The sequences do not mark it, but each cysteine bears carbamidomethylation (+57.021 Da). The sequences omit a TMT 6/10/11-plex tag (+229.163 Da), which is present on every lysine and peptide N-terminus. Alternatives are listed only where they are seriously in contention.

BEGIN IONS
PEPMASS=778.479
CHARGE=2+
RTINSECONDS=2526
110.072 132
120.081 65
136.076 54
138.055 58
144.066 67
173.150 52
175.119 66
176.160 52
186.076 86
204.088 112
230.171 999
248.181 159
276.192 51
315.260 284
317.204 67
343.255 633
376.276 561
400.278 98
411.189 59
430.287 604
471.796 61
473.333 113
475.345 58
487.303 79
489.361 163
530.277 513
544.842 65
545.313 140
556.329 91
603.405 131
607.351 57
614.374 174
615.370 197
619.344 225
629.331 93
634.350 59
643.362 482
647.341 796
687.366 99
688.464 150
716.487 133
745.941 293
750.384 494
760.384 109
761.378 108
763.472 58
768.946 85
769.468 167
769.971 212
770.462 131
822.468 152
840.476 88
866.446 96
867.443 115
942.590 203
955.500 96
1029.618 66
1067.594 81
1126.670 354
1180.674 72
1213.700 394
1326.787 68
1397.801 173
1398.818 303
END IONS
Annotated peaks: 230.171 tag ion | 315.260 a(1) | 343.255 b(1) | 376.276 y(1) | 411.189 int(PSPE) | 430.287 b(2) | 471.796 y(6)++ | 489.361 y(2) | 603.405 y(3) | 607.351 y(9)++ | 614.374 b(4) | 716.487 y(4) | 769.468 p-H2O++ | 769.971 p-NH3++ | 840.476 b(6) | 942.590 y(6) | 1029.618 y(7) | 1067.594 b(8) | 1126.670 y(8) | 1180.674 b(9) | 1213.700 y(9)
Possible peptides:
  ISPSPELNLK 99%
Monoisotopic mass: 1554.9387 Da; Measured neutral mass: 1554.943 Da; Order taken from the database: P5-E6

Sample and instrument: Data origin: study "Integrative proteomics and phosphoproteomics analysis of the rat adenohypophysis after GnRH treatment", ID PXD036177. organism=Rattus norvegicus. The study asks how gonadotropin-releasing hormone (GnRH) stimulation changes protein abundance and protein phosphorylation in the rat adenohypophysis, in relation to FSH synthesis and secretion. Male rats received a GnRH analog (gonadorelin) or served as negative controls, three pooled replicates per group. Samples were TMT-labelled, combined, fractionated by high-pH HPLC and analysed for the proteome and an IMAC-enriched phosphoproteome. Conditions of this sample: material: adenohypophysis; multiplexed conditions: negative control and GnRH (gonadorelin) treated. Cleavage enzyme: trypsin. Instrument used: Q Exactive HF. Fragmentation used: HCD.